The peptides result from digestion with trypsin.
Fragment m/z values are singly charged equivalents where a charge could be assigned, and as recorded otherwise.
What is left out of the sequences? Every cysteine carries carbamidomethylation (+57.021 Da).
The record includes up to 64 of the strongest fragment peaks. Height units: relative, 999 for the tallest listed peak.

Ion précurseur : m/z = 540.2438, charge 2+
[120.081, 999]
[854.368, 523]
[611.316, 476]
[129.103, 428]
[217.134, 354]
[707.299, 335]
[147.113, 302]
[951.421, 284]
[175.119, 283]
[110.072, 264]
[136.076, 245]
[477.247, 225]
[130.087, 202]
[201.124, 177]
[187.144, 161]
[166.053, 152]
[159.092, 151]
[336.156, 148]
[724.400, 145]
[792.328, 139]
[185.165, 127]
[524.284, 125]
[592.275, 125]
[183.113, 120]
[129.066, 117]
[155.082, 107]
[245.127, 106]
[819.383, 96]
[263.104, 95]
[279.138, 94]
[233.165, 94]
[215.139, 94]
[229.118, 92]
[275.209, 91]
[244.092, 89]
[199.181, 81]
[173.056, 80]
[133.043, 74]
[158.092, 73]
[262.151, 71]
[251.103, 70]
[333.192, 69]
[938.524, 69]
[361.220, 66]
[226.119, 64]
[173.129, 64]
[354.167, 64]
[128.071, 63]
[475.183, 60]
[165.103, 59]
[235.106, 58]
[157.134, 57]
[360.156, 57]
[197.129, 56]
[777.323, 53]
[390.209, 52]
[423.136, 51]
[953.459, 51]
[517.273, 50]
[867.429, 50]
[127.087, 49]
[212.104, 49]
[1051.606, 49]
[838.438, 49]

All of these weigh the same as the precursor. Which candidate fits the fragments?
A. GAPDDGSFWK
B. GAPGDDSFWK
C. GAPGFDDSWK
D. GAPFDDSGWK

Answer: D
The b and y ion matches total 6 for A, 6 for B, 6 for C and 9 for D.

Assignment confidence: 0.99
Peak identities: 120.081 (imm(F)) | 129.066 (b2) | 129.103 (y1-H2O) | 130.087 (y1-NH3) | 147.113 (y1) | 159.092 (imm(W)) | 226.119 (b3) | 333.192 (y2) | 360.156 (internal-PFD) | 475.183 (internal-PFDD) | 477.247 (y4) | 592.275 (y5) | 707.299 (y6) | 854.368 (y7) | 951.421 (y8)